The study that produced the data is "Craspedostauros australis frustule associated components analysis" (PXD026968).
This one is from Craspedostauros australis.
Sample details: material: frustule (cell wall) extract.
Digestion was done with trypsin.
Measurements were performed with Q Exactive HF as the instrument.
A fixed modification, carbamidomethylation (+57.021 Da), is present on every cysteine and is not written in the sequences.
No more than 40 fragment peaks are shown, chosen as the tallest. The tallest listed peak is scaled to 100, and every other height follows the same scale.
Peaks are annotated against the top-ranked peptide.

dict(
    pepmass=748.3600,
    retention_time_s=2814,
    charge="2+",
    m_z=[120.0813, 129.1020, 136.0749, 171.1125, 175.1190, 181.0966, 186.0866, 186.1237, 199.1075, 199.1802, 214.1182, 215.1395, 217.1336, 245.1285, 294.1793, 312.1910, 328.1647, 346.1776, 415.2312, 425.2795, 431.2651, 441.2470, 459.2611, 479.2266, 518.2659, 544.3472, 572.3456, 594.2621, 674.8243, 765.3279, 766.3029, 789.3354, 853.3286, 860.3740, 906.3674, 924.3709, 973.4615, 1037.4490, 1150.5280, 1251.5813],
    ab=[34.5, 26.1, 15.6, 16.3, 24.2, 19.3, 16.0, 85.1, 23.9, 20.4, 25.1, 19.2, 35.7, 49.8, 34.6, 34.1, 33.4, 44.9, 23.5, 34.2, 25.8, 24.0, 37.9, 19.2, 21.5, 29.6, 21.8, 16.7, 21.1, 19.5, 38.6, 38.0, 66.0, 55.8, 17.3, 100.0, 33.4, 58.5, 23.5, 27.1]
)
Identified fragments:
- y4, 479.23
- y5 +D, 594.26
- y7 +GD, 766.30
- y8 +S, 853.33
- y9 +A, 924.37
- y10 +L, 1037.45
- y11 +L, 1150.53
- y12 +T, 1251.58
- y13++ +P, 674.82
- b2 +FP, 245.13
- b3 +T, 346.18
- b4 +L, 459.26
- b5 +L, 572.35
- y1-H2O, 129.10
- y2-H2O, 186.12
- y4-CH4SO, 415.23
- y8-CH4SO, 789.34
- y9-CH4SO, 860.37
- y9-H2O, 906.37
- y10-CH4SO, 973.46
- b3-H2O, 328.16
- b4-H2O, 441.25
- a2, 217.13
- a4, 431.27
- a5, 544.35
- internal-PT-CO, 171.11
- internal-PT-H2O, 181.10
- internal-QG, 186.09
- internal-PT, 199.11
- internal-TL, 215.14
- internal-PTL-H2O, 294.18
- internal-PTL, 312.19
- Imm-F, 120.08
Best hit: FPTLLASGDDM[Oxidation]QGK, confident, 99%
PTMs: oxidation on M11 | Precursor error: +2.0 ppm | Matched intensity: 88% | Backbone bonds with an ion: 9 of 13 | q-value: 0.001 | From protein: Ribosomal protein (CAUS1442_LOCUS6801, A0A7R9WU52) | Protein's organism: Craspedostauros australis | Neutral mass: 1494.705 Da | Order not fixed by the main ion series: G8-D9, M11-K14